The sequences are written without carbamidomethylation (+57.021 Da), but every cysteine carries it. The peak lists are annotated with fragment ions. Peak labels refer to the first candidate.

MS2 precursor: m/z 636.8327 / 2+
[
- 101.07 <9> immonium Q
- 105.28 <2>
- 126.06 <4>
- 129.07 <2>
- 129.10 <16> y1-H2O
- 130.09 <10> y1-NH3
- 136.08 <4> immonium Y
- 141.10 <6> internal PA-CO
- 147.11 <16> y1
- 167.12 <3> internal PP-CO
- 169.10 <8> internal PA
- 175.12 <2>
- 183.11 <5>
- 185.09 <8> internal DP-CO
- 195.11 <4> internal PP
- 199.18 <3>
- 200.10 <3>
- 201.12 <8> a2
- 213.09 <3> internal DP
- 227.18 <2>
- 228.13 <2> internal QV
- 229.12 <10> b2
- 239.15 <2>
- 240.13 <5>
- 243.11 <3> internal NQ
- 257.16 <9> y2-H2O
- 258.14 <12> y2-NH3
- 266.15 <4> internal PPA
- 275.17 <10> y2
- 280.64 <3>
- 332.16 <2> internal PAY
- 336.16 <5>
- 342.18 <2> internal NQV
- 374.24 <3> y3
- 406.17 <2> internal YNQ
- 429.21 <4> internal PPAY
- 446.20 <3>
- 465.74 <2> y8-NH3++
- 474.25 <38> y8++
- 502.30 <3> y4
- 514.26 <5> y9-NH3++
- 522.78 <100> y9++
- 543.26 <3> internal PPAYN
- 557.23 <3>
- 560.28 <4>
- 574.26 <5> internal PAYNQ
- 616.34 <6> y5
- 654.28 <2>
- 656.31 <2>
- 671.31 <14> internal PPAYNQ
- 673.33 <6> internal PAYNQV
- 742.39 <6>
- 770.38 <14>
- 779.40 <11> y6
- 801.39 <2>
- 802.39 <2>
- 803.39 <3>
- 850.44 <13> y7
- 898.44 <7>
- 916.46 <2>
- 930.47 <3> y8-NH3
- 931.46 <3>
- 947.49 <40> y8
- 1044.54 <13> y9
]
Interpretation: IDPPAYNQVQK - 99%
Mods: none
Formula: C57H89N15O18
Precursor mass error: -0.1 ppm
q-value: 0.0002
Source protein: Uncharacterized protein (D9Q98_001857, A0A9D4TVD8)

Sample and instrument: The sample was taken from Chlorella vulgaris. Sample details: material: whole cells; treatment: spark discharge; extract: pellet; time: directly processed. The digesting enzyme was trypsin. MS/MS on Q Exactive, fragmentation by HCD.